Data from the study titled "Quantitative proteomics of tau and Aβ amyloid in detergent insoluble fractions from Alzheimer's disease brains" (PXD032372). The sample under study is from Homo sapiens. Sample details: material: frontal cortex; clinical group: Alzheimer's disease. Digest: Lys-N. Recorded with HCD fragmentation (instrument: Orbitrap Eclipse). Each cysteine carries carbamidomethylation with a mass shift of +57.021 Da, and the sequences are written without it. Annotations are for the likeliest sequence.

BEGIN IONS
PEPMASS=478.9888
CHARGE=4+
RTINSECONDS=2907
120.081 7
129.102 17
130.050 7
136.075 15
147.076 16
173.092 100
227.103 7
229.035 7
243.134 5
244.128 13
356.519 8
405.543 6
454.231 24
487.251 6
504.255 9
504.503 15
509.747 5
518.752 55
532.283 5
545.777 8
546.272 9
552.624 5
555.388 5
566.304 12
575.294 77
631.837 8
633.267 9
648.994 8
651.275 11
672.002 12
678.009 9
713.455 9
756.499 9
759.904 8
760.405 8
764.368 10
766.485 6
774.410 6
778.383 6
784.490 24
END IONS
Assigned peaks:
y9++ 575.294
y8++ 518.752
y7++ 454.231
b6 651.275
b6-H2O 633.267
y10++ 631.837
immonium F 120.081
y8-H2O++ 509.747
Top hit: KCSTSSLLEACTFRRP - 0.90
Monoisotopic mass: 1911.9295 Da
Precursor error: -1.8 ppm
Explained intensity: 34%
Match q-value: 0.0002
Source protein: Serotransferrin (TF, P02787)
Location: 683-698
Protein's organism: Homo sapiens
Observed mass: 1911.926 Da
Looks chimeric with: KITLVSAAPG/2 at m/z 478.79, with y2 173.092, y3 244.128, b5 555.388, b7 713.455, b8 784.490